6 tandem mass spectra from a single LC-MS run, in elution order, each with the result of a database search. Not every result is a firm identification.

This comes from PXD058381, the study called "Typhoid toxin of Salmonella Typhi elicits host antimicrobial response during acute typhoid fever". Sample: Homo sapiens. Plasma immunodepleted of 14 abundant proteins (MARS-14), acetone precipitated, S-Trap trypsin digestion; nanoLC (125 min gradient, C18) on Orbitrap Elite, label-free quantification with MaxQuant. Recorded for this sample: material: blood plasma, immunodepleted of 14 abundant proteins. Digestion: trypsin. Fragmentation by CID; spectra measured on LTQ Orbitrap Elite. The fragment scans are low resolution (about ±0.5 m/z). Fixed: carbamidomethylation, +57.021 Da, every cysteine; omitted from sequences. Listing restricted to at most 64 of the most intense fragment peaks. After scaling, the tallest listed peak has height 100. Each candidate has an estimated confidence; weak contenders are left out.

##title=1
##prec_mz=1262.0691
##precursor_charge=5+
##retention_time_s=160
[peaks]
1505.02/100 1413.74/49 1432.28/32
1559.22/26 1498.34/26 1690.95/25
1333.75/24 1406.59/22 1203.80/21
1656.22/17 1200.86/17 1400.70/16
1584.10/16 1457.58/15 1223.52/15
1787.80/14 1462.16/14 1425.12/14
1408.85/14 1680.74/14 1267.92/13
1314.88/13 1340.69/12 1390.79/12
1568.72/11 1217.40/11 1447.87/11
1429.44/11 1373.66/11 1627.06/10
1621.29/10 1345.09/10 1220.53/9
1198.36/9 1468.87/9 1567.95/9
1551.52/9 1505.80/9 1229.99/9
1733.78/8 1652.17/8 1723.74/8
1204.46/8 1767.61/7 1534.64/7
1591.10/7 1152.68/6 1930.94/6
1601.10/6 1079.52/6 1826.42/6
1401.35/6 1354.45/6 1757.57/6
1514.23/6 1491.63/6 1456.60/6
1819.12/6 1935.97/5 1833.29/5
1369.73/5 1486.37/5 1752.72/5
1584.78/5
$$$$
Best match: no confident match

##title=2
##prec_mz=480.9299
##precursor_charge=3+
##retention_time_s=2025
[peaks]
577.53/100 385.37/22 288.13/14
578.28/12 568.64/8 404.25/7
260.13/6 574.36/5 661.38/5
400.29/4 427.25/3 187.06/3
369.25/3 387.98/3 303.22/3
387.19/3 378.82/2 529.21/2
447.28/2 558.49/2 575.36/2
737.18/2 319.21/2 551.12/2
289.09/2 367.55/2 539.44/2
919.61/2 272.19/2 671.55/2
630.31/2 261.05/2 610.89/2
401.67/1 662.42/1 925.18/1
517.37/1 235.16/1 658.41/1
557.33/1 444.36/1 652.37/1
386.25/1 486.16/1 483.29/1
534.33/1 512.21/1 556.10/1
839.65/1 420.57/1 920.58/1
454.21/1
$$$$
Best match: TWPHFTATVKPR (prob. 85%)
Chemical formula: C68H101N19O16
Calculated mass: 1439.7674 Da
Peak labels:
a2	260.13
b2	288.13
b3 or y10(3+)	385.37
y3	400.29
y9(2+)	529.21
y10-H2O(2+) or y10-NH3(2+)	568.64
y10(2+)	577.53
y11-H2O(2+)	661.38

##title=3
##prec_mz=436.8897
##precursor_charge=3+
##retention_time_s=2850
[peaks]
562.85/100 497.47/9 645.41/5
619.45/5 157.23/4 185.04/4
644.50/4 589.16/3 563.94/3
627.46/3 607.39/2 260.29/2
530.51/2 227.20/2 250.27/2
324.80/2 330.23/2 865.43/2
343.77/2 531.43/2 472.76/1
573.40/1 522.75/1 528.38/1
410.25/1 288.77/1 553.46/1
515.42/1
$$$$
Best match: SPAGASGHRAGAGGR (prob. 90%)
Chemical formula: C51H85N23O18
Calculated mass: 1307.6443 Da
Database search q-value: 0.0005
Source protein: Intracellular hyaluronan-binding protein 4 (HABP4, Q5JVS0)
Peak labels:
b2	185.04
b7	528.38
b13-H2O(2+)	530.51
y13(2+)	562.85
y7-NH3	627.46
y7	644.50

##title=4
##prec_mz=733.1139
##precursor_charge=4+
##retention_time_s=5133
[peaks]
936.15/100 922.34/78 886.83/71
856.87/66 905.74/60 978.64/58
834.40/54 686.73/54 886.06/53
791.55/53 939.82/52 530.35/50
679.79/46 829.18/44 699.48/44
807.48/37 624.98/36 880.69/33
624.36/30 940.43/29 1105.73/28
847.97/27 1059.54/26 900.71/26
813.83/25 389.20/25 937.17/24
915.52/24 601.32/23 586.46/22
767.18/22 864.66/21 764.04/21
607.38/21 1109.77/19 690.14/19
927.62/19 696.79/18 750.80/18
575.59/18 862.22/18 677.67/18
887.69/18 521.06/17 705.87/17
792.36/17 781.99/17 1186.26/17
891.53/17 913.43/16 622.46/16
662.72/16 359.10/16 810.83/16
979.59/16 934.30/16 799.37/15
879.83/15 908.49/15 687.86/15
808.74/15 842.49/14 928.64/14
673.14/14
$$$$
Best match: ICDLLVANNHFAHFFAPQNLTNMNK (prob. 99%)
Chemical formula: C131H197N37O36S2
Calculated mass: 2928.4163 Da
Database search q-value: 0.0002
Source protein: Inter-alpha-trypsin inhibitor heavy chain H1 (ITIH1, P19827)
Peak labels:
b3	389.20
y9(2+)	530.35
y5	607.38
b16(3+)	624.36
b18(3+)	699.48
y7	834.40
y22(3+)	847.97
b15(2+)	900.71
b16(2+)	936.15
y24(3+)	939.82
y9	1059.54
b19(2+)	1105.73

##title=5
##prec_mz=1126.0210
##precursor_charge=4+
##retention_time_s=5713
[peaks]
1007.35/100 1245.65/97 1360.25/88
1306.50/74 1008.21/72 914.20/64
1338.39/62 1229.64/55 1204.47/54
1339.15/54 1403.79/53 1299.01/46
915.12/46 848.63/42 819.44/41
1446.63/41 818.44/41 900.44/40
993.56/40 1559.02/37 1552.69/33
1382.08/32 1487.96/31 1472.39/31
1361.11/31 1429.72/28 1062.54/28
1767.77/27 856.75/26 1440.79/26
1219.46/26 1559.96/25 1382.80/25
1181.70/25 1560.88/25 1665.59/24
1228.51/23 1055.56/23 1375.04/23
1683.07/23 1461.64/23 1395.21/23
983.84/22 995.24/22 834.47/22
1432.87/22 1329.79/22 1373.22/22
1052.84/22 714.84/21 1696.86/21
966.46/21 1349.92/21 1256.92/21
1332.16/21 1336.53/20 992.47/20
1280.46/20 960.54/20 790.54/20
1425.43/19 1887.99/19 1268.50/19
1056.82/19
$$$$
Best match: RDTANLFPQTSLTLHMWPDTEGTFNVECLTTDHYTGGM[Oxidation]K (prob. 85%)
Chemical formula: C195H294N52O65S3
Calculated mass: 4500.0461 Da
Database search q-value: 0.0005
Source protein: Ceruloplasmin (CP, P00450)
Peak labels:
a7	790.54
b7	818.44
b21(3+)	819.44
b15(2+)	848.63
b16(2+)	914.20
b17(2+) or y9-H2O	1007.35
b18(2+)	1055.56
b22(2+)	1256.92
y23(2+)	1338.39
y24(2+)	1403.79
y25(2+)	1472.39
b14	1559.02
b14+i	1559.96

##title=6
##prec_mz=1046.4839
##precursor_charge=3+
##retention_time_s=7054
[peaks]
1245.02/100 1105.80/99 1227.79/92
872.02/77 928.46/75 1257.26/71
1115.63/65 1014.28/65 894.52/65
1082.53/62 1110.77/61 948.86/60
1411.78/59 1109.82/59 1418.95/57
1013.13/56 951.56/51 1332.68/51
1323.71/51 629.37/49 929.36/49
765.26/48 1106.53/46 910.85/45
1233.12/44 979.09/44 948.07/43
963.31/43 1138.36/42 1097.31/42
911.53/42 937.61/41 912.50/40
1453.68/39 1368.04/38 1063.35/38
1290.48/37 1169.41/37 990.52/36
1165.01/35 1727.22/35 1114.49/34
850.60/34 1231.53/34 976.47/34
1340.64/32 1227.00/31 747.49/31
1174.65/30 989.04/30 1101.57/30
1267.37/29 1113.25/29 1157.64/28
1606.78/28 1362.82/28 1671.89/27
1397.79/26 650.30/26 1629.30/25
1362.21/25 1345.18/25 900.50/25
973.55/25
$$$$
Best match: QSVGNEAEIWLGLNDMAAEGTWVDM[Oxidation]TGAR (prob. 85%)
Chemical formula: C133H205N37O47S2
Calculated mass: 3136.4230 Da
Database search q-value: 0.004
Source protein: Tetranectin (CLEC3B, P05452)
Peak labels:
y7	765.26
a9	900.50
b9	928.46
b9+i	929.36
y8	951.56
y20(2+)	1105.80
y10	1109.82
b10	1114.49
y22(2+)	1227.00
b11	1227.79
y13-H2O	1362.82
b25(2+)	1368.04
b13	1397.79